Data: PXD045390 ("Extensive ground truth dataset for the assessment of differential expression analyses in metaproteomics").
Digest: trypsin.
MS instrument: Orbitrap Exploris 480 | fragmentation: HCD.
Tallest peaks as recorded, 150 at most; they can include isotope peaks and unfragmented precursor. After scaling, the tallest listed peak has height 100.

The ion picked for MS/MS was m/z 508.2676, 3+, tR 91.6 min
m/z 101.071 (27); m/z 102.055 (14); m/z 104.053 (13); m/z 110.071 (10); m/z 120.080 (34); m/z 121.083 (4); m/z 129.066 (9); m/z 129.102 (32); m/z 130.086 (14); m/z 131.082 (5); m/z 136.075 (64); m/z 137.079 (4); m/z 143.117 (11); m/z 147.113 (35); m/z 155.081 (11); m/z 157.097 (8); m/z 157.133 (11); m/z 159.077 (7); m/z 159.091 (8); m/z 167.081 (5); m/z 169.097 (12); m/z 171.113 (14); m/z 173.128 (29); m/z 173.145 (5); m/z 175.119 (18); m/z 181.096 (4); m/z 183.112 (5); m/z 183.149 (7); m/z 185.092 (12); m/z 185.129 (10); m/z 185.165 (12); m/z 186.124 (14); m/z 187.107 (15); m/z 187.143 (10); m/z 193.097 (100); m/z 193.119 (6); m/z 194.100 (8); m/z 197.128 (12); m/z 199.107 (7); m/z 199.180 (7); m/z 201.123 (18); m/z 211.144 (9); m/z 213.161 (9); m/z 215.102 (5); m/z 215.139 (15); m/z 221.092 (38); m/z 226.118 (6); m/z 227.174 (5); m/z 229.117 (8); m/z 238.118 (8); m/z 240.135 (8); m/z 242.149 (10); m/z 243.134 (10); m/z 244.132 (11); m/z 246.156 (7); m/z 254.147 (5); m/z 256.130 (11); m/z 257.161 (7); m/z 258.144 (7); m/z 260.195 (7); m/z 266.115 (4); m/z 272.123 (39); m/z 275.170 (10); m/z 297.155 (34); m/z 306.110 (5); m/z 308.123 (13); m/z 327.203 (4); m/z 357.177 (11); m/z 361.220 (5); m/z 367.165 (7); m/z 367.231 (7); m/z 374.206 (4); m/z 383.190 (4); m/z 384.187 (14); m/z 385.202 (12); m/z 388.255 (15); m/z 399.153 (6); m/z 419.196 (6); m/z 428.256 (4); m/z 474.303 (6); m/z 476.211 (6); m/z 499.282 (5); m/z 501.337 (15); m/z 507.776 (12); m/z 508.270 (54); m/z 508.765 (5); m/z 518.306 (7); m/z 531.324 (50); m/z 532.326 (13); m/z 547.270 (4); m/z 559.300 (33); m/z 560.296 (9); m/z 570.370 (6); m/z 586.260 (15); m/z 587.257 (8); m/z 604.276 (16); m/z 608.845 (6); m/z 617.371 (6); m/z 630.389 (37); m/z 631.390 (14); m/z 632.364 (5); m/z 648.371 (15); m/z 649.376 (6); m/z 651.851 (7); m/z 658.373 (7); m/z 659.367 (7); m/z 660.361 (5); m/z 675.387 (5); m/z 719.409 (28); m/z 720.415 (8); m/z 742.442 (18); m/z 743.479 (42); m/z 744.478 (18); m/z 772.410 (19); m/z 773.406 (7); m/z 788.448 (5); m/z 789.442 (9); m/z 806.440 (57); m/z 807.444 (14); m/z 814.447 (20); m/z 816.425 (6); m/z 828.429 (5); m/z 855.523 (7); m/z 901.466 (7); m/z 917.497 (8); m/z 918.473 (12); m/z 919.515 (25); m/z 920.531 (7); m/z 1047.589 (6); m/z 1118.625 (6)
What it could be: {"GYSPAQISAM[Oxidation]ILQK": "secure, 99%"}
Modified residues: oxidation on M10; Molecular formula: C67H111N17O21S; Explained intensity: 44%; Bond coverage: 12 of 13; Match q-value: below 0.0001; Measured neutral mass: 1521.781 Da
Annotated peaks: 101.071 [Q immonium], 104.053 [M immonium], 129.102 [y1-H2O], 130.086 [y1-NH3], 136.075 [Y immonium], 137.079 [Y immonium isotope], 147.113 [y1], 193.097 [a2], 194.100 [a2 isotope], 221.092 [b2], 238.118 [internal SPA-H2O], 256.130 [internal SPA], 257.161 [y2-H2O], 258.144 [y2-NH3], 275.170 [y2], 297.155 [internal PAQ], 306.110 [internal SAM[Oxidation]], 308.123 [b3], 374.206 [internal M[Oxidation]IL], 384.187 [internal SPAQ], 388.255 [y3], 419.196 [internal ISAM[Oxidation]], 476.211 [b5], 501.337 [y4], 508.270 [p 3+], 586.260 [b6-H2O], 604.276 [b6], 648.371 [y5], 649.376 [y5 isotope], 651.851 [y12 2+], 719.409 [y6], 720.415 [y6 isotope], 742.442 [y7-CH4SO], 806.440 [y7], 807.444 [y7 isotope], 855.523 [y8-CH4SO], 919.515 [y8], 1047.589 [y9], 1118.625 [y10]